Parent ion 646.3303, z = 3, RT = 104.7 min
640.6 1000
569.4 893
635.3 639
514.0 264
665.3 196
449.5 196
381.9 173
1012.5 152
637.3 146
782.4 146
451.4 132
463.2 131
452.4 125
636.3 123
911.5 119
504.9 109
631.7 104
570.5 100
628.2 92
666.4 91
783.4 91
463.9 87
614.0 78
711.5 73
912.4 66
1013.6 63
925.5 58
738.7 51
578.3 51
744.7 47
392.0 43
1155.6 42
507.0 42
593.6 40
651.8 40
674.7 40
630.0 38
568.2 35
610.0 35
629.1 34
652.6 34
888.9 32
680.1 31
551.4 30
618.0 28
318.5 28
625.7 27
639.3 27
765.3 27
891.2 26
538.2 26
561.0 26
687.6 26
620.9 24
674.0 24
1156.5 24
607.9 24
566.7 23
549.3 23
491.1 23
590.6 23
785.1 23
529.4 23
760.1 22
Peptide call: (+304.21)-VFNPYTEFPEFSR
Match probability: 99%
Runners-up: none
Mods: a TMTpro tag on the N-terminus
Precursor error: -0.0 ppm
Share of listed intensity explained: 66%
Protein: EF-hand domain-containing protein D1 (EFHD1, Q9BUP0)
Location: 77-89
Protein's organism: Homo sapiens
Neutral mass: 1935.969 Da
Residues whose order the peaks leave open: V1-F2, P9-R13
Assignments: y5 (635.3), y6 (782.4), y7 (911.5), y8 (1012.5), b2 (551.4), b3 (665.3), b4++ (381.9), b5 (925.5), b6++ (514.0), b7 (1155.6), b7++ (578.3), b6-H2O++ (504.9), b7-H2O++ (569.4), parent-H2O+++ (640.6), y5 13C (636.3), b3 13C (666.4), y6 13C (783.4), y7 13C (912.4), y8 13C (1013.6), b7 13C (1156.5)

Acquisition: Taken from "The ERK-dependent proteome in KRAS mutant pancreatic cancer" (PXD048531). Organism(s): Homo sapiens. The sample: material: cultured cells; health: pancreatic ductal adenocarcinoma (KRAS mutant); extract: total peptides (global proteome); multiplexed conditions: SCH772984 1 uM vs vehicle (DMSO), 1 h and 24 h; fraction: 8. The sample was digested using trypsin. MS2 spectra: CID, acquired on Orbitrap Fusion Lumos. Fragment masses are of low resolution, good to about 0.5 m/z.